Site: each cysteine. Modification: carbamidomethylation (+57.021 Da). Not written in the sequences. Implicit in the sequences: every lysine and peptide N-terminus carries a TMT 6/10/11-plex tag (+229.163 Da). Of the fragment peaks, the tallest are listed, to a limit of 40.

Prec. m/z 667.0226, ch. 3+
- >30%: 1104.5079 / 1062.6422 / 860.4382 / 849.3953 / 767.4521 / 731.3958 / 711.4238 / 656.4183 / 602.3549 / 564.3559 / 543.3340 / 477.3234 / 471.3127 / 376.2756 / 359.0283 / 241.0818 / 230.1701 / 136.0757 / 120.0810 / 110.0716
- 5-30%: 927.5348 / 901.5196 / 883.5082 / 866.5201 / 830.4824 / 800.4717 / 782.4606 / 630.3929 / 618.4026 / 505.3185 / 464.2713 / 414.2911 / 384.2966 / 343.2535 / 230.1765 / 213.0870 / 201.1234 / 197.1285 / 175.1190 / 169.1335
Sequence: LAGMEEEDLAFSTK
Reliability: secure, 99%
Modifications: only the fixed ones
Theoretical neutral mass: 1998.0385 Da
Intensity explained: 50%
Bonds covered: 12 of 13
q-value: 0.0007
Species: Homo sapiens
Residues whose order the peaks leave open: E7-D8
Annotated peaks:
  1104.5079 b8
  230.1701 tag ion
  376.2756 y1
  120.0810 F immonium
  731.3958 b5
  564.3559 y3
  602.3549 b4
  860.4382 b6
  711.4238 y4
  477.3234 y2
  471.3127 b3
  414.2911 b2
  343.2535 b1
  782.4606 y5

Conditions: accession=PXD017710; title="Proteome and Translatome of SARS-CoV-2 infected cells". The analysed material came from Homo sapiens. Conditions of this sample: run type: fraction series; material: cells; fraction: 3. Cleavage enzyme: trypsin. Mass spectrometer Q Exactive HF, fragmentation HCD.